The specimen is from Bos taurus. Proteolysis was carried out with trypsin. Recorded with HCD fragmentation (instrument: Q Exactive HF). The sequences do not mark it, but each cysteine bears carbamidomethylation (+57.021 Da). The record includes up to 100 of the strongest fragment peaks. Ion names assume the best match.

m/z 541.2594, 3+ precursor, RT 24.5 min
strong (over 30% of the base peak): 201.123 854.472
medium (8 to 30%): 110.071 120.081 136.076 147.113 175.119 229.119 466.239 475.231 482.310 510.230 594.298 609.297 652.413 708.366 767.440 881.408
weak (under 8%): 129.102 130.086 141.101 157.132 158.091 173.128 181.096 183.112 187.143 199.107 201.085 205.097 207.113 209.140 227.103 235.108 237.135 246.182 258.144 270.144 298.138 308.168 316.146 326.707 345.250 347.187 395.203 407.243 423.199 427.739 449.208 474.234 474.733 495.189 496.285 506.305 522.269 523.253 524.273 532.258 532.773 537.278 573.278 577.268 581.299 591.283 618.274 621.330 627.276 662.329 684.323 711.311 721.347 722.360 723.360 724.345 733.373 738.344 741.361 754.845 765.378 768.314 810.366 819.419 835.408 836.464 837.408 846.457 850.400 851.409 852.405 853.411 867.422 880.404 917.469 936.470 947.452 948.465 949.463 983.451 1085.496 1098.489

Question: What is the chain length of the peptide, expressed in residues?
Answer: Number of residues: 17.

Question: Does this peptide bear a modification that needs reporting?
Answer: Affirmative: deamidation on N6.

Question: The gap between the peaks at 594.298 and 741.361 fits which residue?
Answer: The residue matching the gap of 147.063 is phenylalanine (F), residue mass 147.068.

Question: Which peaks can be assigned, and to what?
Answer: 175.119: y1 | 395.203: y3 | 466.239: y4 | 537.278: y5 | 594.298: y6 | 741.361: y7 | 983.451: y11 | 1098.489: y12 | 618.274: y13(2+) | 754.845: y16(2+) | 201.123: b2 | 524.273: b5 | 810.366: b9 | 881.408: b10 | 1085.496: b12 | 724.345: b16(2+) | 158.091: y1-17 | 449.208: y4-17 | 577.268: y6-17 | 852.405: y9-17 | 183.112: b2-18 | 270.144: b3-18 | 173.128: a2 | 496.285: a5 | 853.411: a10 | 205.097: int(FG) | 209.140: int(VH-28) | 237.135: int(VH) | 110.071: immonium H | 120.081: immonium F | 136.076: immonium Y

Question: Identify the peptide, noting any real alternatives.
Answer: LSSVHN[+0.9840]GGGAFGAAGYR
Confidence in the match: 0.98

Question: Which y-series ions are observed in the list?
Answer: y1, y3, y4, y5, y6, y7, y11, y12, y13 and y16.

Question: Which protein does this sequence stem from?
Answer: Plakophilin-3 (PKP3, Q08DQ0), residues 132 to 148.

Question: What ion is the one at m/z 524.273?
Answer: The signal at m/z 524.273 is annotated b5: the first 5 residues (LSSVH), charge 1+.